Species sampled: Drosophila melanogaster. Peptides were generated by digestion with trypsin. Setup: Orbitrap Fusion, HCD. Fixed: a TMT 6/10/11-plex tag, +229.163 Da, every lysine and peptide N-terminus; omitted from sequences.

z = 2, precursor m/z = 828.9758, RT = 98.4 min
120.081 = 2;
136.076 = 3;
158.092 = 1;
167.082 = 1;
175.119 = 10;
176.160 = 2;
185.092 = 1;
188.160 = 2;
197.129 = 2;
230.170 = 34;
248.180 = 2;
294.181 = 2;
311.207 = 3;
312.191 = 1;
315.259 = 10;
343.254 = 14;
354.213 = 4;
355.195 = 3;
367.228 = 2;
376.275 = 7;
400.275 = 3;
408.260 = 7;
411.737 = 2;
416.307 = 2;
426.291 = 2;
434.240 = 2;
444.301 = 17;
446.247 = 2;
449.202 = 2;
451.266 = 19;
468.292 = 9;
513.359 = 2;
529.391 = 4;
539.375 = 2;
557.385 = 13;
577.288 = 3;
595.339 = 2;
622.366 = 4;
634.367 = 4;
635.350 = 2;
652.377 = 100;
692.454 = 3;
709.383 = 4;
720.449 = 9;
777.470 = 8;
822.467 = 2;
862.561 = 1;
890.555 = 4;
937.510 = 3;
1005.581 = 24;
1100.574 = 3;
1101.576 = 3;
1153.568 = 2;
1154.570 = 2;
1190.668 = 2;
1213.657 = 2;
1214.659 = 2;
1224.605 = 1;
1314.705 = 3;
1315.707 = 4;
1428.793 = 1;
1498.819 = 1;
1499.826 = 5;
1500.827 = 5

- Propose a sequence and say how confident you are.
  LTLYGLDPSPPVR
How sure: 0.99
Could also be: none

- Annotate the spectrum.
  136.076 Y immonium, 158.092 y1-NH3, 167.082 internal PS-H2O, 175.119 y1, 185.092 internal PS, 197.129 internal PV, 230.170 cleaved tag, 294.181 internal PPV, 315.259 a1, 343.254 b1, 354.213 y3-NH3, 416.307 a2, 426.291 b2-H2O, 444.301 b2, 449.202 internal YGLD, 451.266 y4-NH3, 468.292 y4, 529.391 a3, 539.375 b3-H2O, 557.385 b3, 634.367 y6-H2O, 635.350 y6-NH3, 652.377 y6, 692.454 a4, 720.449 b4, 777.470 b5, 862.561 a6, 890.555 b6, 937.510 y9, 1005.581 b7, 1100.574 y10, 1101.576 y10 iso1, 1213.657 y11, 1214.659 y11 iso1, 1314.705 y12, 1315.707 y12 iso1